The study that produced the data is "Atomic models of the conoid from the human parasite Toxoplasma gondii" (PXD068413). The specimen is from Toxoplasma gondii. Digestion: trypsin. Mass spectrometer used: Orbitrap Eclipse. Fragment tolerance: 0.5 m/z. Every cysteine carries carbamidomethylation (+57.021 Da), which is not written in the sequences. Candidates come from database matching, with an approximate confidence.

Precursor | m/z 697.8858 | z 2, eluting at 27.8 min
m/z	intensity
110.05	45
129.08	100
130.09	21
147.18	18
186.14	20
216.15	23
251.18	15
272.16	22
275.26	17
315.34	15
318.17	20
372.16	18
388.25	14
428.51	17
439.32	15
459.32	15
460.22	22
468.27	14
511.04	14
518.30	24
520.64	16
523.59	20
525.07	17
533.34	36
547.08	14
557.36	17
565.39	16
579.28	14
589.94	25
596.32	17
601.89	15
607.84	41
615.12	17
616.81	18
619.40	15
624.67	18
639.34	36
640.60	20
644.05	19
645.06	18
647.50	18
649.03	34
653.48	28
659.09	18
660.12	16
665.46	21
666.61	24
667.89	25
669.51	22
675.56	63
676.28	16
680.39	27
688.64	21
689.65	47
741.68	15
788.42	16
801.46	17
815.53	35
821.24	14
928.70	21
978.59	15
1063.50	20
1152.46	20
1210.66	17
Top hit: SELHIDLKSPQK (99%)
Modifications: none
Calculated mass: 1393.7565 Da
Mass error: +0.4 ppm
Share of listed intensity explained: 24%
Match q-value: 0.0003
Peak annotations: 110.05 = imm. H, 129.08 = y1-H2O, 147.18 = y1, 275.26 = y2, 372.16 = y3, 439.32 = a4, 459.32 = y4, 533.34 = y9++, 589.94 = y10++, 815.53 = y7, 928.70 = y8